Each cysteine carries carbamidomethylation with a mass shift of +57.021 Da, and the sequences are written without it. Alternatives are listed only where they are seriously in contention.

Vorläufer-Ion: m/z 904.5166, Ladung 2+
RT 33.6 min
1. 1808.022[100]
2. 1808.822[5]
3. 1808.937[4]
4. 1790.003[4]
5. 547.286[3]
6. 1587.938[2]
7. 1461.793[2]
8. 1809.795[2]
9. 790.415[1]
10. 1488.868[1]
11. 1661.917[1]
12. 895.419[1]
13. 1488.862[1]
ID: GYVNIKDKVTITELSK - 90%
PTMs: none
Precursor mass error: +5.3 ppm
Matched intensity: 87%
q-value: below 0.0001
Precursor neutral mass: 1807.019 Da
Stretches of unproven order: G1-Y2, N4-I5, K6-D7, K8-E13, L14-S15
Assigned peaks: 547.286 b5; 790.415 b7; 1461.793 b13; 1488.862 y13; 1587.938 y14; 1661.917 b15; 1808.022 p

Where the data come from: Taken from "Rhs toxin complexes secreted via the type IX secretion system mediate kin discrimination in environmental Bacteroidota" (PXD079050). Species: Chryseobacterium nematophagum. Recorded for this sample: material: culture supernatant (secreted proteins); time: overnight culture; extract: TCA precipitation. The digest was prepared with trypsin. MS used: timsTOF HT.